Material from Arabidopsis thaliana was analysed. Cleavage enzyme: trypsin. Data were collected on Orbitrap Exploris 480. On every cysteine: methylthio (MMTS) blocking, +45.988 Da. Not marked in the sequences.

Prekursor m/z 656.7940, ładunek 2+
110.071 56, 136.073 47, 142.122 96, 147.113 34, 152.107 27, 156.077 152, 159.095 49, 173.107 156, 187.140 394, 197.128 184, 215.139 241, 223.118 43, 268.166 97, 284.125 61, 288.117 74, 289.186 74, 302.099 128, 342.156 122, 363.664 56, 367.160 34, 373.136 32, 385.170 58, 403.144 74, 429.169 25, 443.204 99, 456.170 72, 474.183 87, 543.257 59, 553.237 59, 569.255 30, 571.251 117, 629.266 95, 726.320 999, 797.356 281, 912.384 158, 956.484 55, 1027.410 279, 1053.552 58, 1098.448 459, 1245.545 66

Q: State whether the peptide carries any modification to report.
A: Modifications to report: none.

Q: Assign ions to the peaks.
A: y1 +H (156.077), y2 +W (342.156), y3 +T (443.204), y5 +GE (629.266), y6 +P (726.320), y6 2+ (363.664), y7 +A (797.356), y8 +D (912.384), y9 +D (1027.410), y10 +A (1098.448), b2 +IT (215.139), b2-H2O (197.128), b3-H2O (268.166), b6-H2O (569.255), internal DAP (284.125), internal TAD (288.117), internal ADD (302.099), internal ADDA (373.136), internal PGET (385.170), internal TADD (403.144), internal PGETW (571.251), H immonium (110.071)

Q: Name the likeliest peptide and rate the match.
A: {"ITADDAPGETWH": 0.99}

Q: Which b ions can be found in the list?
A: b2.